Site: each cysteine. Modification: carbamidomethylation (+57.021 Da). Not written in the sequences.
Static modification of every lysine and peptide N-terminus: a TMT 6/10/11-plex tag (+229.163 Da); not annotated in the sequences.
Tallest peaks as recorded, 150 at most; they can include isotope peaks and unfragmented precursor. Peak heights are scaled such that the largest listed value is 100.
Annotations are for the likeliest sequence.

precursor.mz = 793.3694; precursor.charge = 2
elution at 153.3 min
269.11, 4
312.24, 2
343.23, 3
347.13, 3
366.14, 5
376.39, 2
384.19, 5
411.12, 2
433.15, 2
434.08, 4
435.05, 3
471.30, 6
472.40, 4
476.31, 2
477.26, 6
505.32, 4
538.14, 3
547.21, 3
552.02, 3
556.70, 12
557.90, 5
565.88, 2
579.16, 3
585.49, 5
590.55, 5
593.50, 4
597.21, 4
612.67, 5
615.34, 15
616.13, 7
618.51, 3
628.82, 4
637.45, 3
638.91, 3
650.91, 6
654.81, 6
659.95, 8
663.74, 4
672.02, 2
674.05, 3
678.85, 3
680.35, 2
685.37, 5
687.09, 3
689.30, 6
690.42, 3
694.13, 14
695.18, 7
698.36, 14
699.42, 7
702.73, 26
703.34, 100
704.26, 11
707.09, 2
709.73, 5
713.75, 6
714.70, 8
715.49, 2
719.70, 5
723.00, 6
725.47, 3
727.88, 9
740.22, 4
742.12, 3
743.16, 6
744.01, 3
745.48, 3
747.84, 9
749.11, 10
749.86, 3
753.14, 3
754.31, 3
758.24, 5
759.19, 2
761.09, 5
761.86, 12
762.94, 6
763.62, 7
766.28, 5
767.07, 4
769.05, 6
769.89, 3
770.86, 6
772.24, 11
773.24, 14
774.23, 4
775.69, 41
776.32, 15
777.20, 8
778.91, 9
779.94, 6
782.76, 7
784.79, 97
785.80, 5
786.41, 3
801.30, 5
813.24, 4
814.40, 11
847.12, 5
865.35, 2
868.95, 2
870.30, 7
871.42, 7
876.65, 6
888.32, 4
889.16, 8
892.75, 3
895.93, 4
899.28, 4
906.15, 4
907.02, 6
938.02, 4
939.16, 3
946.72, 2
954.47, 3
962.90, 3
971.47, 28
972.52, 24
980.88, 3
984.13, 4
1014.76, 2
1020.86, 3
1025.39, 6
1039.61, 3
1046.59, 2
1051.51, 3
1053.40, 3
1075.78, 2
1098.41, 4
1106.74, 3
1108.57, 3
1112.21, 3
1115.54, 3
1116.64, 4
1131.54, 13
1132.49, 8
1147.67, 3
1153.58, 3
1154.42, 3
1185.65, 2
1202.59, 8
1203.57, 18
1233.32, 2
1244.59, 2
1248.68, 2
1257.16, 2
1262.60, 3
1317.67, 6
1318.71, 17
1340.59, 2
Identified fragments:
| m/z | ion |
|---|---|
| 269.11 | y(2) +SY |
| 384.19 | y(3) +D |
| 615.34 | y(5) +CA |
| 773.24 | y(7) +GT |
| 888.32 | y(8) +D |
| 343.23 | b(1) +L |
| 471.30 | b(2) +Q |
| 698.36 | b(4) +NL |
| 971.47 | b(7) +DGT |
| 1131.54 | b(8) +C |
| 1202.59 | b(9) +A |
| 1317.67 | b(10) +D |
| 366.14 | y(3)-H2O |
| 597.21 | y(5)-H2O |
| 870.30 | y(8)-H2O |
| 1098.41 | y(10)-NH3 |
| 680.35 | b(4)-H2O |
| 954.47 | b(7)-NH3 |
| 784.79 | prec-H2O++ |
| 699.42 | b(4) 13C |
| 774.23 | y(7) 13C |
| 1132.49 | b(8) 13C |
Candidates, best first:
1. LQNLDGTCADSY [0.99]
Mods: only the fixed ones; Calculated mass: 1584.7293 Da; Bond coverage: 8 of 11; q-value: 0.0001; Protein match: Retinol-binding protein 4 (Rbp4, P04916); Residues: 140-151; Measured neutral mass: 1584.724 Da; Peptide ends: one end was not made by the enzyme

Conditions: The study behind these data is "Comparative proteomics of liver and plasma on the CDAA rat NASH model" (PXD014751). Material from Rattus norvegicus was analysed. Recorded for this sample: strain: Han Wistar (RjHan:WI); time: 12 weeks on diet; diet: CDAA and CSAA animals mixed in one TMT plex. Protease: trypsin. Tandem mass spectra were obtained on Orbitrap Fusion Lumos by means of CID fragmentation. Fragment m/z values are accurate only to about 0.5.